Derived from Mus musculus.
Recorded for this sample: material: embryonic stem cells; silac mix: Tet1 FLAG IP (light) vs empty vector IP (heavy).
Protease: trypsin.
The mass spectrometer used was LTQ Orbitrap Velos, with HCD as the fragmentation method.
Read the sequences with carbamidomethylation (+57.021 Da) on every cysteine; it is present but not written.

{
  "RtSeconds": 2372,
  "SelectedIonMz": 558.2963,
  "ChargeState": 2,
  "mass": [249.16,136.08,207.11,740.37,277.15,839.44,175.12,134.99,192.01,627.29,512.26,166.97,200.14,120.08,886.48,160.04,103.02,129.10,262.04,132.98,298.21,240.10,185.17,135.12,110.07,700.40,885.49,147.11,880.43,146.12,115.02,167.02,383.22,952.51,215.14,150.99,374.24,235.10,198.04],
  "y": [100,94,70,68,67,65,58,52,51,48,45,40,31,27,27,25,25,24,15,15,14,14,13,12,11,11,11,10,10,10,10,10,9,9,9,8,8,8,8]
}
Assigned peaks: 110.07: imm. H; 136.08: imm. Y; 175.12: y1; 249.16: a2; 277.15: b2; 383.22: y3; 512.26: y4; 627.29: y5; 740.37: y6; 839.44: y7; 952.51: y8
Candidate sequences:
* YLVIDEAHR: 0.99
Calculated monoisotopic mass: 1114.5771 Da; Precursor mass error: +0.8 ppm; Explained intensity: 50%; Backbone bonds with an ion: 7 of 8; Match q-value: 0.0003; Stretches of unproven order: A7-H8